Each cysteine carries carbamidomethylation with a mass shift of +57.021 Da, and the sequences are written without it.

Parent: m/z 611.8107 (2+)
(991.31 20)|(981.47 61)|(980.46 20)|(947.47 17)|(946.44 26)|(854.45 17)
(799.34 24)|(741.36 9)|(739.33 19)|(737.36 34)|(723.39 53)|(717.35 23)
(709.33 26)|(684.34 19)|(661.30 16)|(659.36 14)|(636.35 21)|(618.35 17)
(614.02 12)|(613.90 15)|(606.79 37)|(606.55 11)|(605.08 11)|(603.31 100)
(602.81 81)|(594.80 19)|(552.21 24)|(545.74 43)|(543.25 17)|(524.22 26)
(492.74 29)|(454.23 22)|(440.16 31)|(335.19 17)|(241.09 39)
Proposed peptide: QLEESTSLTSK, probability 90%
Modified residues: none | Calculated mass: 1221.6089 Da | Mass error: -1.6 ppm | Bond coverage: 4 of 10 | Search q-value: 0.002
Explained peaks:
335.19,y3
602.81,precursor-H2O++
603.31,precursor-H2O++ M+1
618.35,y6-H2O
636.35,y6
723.39,y7
981.47,y9

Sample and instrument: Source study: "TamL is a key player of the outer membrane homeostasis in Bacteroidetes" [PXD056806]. Taxonomy: Flavobacterium johnsoniae. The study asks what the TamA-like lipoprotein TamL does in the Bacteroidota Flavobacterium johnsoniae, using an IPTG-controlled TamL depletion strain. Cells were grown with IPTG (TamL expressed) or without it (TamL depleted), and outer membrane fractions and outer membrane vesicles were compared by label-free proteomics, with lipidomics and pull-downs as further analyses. Sample conditions: medium: CYE medium. The peptides come from proteins digested with trypsin. Tandem mass spectra were obtained on timsTOF Pro.